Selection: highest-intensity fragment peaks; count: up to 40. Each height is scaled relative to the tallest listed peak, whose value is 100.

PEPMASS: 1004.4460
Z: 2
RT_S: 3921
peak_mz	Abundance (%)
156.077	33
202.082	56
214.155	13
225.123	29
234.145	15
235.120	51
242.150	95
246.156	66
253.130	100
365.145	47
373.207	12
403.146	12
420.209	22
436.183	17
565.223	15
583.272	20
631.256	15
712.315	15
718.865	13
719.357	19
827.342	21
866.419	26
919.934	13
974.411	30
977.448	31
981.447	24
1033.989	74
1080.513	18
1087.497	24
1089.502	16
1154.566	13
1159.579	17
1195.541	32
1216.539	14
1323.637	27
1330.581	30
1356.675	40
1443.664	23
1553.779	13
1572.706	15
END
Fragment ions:
y2 +SK 234.15
y4 +GE 420.21
y5 +Y 583.27
y6 +E 712.32
y7 +D 827.34
y8 +F 974.41
y9 +L 1087.50
y10 +E 1216.54
y11 +N 1330.58
y12 +L 1443.66
y13 +E 1572.71
b2 +SN 202.08
b3 +Y 365.15
b4 +A 436.18
b5 +E 565.22
Best match: SNYAELNELFDEYGESK (99%)
Elemental formula: C88H126N20O34 | Theoretical neutral mass: 2006.8745 Da | Error: +1.5 ppm | Intensity explained: 31% | Cleavages seen: 13 of 16 | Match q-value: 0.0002 | Precursor neutral mass: 2006.877 Da | Order taken from the database: S1-N2, G14-E15, S16-K17

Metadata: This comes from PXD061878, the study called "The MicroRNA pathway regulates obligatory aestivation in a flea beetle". The biological material was derived from Psylliodes chrysocephalus. Experimental condition: material: whole body, adult females (pool of 4). The proteins had been digested by trypsin. For these measurements the instrument was Q Exactive and fragmentation was done by HCD.